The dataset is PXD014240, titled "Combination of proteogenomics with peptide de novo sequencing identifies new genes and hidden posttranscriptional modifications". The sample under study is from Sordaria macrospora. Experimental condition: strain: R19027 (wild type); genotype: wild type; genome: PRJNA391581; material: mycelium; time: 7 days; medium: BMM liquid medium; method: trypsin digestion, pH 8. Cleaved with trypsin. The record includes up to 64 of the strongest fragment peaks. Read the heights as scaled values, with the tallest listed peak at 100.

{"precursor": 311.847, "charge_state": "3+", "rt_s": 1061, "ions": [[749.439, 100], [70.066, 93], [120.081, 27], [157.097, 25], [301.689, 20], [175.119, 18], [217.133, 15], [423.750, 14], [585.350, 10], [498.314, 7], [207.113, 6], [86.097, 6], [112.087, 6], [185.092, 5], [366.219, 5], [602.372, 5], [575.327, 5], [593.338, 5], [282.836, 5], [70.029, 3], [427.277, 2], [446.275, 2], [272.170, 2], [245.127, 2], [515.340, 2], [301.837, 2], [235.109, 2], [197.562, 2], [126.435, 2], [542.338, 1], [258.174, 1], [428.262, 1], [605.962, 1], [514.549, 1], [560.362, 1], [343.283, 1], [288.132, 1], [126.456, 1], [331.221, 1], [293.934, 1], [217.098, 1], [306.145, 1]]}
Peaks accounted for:
175.119	y1 +R
331.221	y2 +R
515.340	y4 +AL
258.174	y4^2+
602.372	y5 +S
301.689	y5^2+
749.439	y6 +F
423.750	y7^2+ +P
282.836	y7^3+
185.092	b2 +SP
427.277	y3-NH3
498.314	y4-NH3
585.350	y5-NH3
366.219	y6-H2O^2+
157.097	a2
207.113	int FS-CO
217.098	int FS-H2O
217.133	int PF-CO
235.109	int FS
245.127	int PF
288.132	int FSA-H2O
306.145	int FSA
428.262	int SALR
70.066	imm. P
86.097	imm. L/I
112.087	imm. R-NH3
120.081	imm. F
Likeliest peptide: SPFSALRR
Assignment confidence: almost certain
Mods: none | Formula: C41H68N14O11 | Monoisotopic mass: 932.5192 Da | Explained intensity: 92% | Backbone bonds with an ion: 6 of 7 | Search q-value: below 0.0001